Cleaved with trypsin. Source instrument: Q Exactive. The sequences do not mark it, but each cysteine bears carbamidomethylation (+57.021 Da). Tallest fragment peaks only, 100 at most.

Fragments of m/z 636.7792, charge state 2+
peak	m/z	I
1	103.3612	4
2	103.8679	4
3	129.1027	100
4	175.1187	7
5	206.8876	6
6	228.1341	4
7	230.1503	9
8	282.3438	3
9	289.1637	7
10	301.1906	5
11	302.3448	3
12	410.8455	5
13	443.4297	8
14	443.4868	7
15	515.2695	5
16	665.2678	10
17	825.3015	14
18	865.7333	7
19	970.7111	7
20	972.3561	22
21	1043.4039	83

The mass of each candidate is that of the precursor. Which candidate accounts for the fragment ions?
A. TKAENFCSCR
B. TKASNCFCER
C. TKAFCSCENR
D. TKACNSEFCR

TKAFCSCENR, option C. b and y ions that find a matching peak: 5 for A, 5 for B, 8 for C and 5 for D.

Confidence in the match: very strong
Ions assigned: y1+ (175.1187), y2+ (289.1637), y5+ (665.2678), y6+ (825.3015), y7+ (972.3561), y8+ (1043.4039), b2+ (230.1503), b3+ (301.1906)